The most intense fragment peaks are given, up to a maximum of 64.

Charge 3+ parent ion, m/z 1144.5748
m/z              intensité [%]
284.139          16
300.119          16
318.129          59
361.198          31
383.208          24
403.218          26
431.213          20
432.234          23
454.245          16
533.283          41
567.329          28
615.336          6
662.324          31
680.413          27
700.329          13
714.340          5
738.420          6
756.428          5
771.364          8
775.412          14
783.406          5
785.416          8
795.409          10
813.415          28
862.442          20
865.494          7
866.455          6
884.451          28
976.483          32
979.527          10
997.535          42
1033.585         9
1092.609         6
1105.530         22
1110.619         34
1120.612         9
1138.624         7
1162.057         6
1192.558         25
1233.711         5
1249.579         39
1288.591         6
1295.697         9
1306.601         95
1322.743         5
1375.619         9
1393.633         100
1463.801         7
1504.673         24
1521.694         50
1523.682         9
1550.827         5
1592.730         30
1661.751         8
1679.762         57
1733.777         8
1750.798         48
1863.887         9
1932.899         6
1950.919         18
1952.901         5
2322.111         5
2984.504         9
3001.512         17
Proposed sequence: TTDIPWVALIGQSVSIASAQSGGSENSLETAWR
How sure: very high, 99%
PTMs: none; Formula: C149H235N41O52; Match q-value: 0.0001; Neutral mass: 3430.703 Da; Residues the ladder does not order: T1-D3, P5-W6, G11-Q12, S13-V14, W32-R33
Fragment annotation: 284.139 internal PW, 300.119 b(3)-H2O, 318.129 b(3), 361.198 y(2), 383.208 internal PWV, 403.218 a(4), 431.213 b(4), 432.234 y(3), 454.245 internal PWVA, 533.283 y(4), 567.329 internal PWVAL, 662.324 y(5), 680.413 internal PWVALI, 714.340 b(6), 775.412 y(6), 785.416 a(7), 795.409 b(7)-H2O, 813.415 b(7), 862.442 y(7), 884.451 b(8), 976.483 y(8), 979.527 b(9)-H2O, 997.535 b(9), 1092.609 b(10)-H2O, 1105.530 y(9), 1110.619 b(10), 1192.558 y(10), 1249.579 y(11), 1288.591 y(12)-H2O, 1295.697 b(12), 1306.601 y(12), 1375.619 y(13)-H2O, 1393.633 y(13), 1463.801 b(14)-H2O, 1504.673 y(14)-NH3, 1521.694 y(14), 1550.827 b(15)-H2O, 1592.730 y(15), 1661.751 y(16)-H2O, 1679.762 y(16), 1733.777 y(17)-NH3, 1750.798 y(17), 1863.887 y(18), 1932.899 y(19)-H2O, 1950.919 y(19), 2322.111 y(23), 3001.512 y(29)

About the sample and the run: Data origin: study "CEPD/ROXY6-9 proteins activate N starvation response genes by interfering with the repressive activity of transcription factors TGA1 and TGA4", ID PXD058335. Source organism: Arabidopsis thaliana. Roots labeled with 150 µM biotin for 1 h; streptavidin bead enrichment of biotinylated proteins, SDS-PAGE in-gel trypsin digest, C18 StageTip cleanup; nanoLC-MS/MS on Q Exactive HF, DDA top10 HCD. Digestion was done with trypsin. Data acquired on Q Exactive HF. Fragments with a clear isotope pattern were recalculated as singly charged ions.